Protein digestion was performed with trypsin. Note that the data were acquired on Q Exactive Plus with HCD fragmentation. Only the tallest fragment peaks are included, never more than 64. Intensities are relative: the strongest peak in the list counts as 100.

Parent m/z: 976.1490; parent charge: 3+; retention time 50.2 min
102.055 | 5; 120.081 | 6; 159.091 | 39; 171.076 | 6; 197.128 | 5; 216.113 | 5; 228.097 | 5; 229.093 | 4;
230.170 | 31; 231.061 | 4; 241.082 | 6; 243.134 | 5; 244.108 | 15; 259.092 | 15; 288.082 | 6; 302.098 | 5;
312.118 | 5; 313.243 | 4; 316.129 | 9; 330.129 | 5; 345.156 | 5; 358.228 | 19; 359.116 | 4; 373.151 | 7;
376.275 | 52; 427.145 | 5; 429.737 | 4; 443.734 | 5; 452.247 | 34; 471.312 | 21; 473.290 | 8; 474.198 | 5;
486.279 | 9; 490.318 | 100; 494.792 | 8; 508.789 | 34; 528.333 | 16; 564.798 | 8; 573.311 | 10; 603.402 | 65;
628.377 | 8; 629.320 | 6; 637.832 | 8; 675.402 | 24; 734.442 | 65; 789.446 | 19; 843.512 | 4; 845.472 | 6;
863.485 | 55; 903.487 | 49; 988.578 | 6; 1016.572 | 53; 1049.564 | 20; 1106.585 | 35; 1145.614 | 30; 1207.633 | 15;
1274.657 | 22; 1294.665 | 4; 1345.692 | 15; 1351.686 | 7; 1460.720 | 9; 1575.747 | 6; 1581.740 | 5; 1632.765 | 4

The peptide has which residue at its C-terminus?
The residue is lysine (K).

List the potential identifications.
1. [TMT6plex]-QLGFNNIEEADDGSTGWEMLNK[TMT6plex], probability 99%

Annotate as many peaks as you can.
376.275 [y1] | 490.318 [y2] | 603.402 [y3] | 734.442 [y4] | 863.485 [y5] | 1049.564 [y6] | 1106.585 [y7] | 1207.633 [y8] | 1294.665 [y9] | 1351.686 [y10] | 1581.740 [y12] | 358.228 [b1] | 471.312 [b2] | 528.333 [b3] | 675.402 [b4] | 789.446 [b5] | 903.487 [b6] | 1016.572 [b7] | 1145.614 [b8] | 1274.657 [b9] | 1345.692 [b10] | 1460.720 [b11] | 1575.747 [b12] | 1632.765 [b13] | 473.290 [y2-17] | 845.472 [y5-18] | 988.578 [a7] | 216.113 [int. GW-28] | 229.093 [int. NN] | 231.061 [int. DD] | 241.082 [int. EE-18] | 243.134 [int. IE] | 244.108 [int. GW] | 259.092 [int. EE] | 288.082 [int. DDG] | 302.098 [int. ADD] | 312.118 [int. EEA-18] | 316.129 [int. WE] | 330.129 [int. EEA] | 345.156 [int. TGW] | 373.151 [int. GWE] | 474.198 [int. TGWE] | 102.055 [E immonium] | 120.081 [F immonium] | 159.091 [W immonium] | 230.170 [cleaved tag]

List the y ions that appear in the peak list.
y1, y2, y3, y4, y5, y6, y7, y8, y9, y10 and y12.

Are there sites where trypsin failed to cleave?
Zero.

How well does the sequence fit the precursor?
A theoretical m/z of 976.1480 puts the error at +1.1 ppm.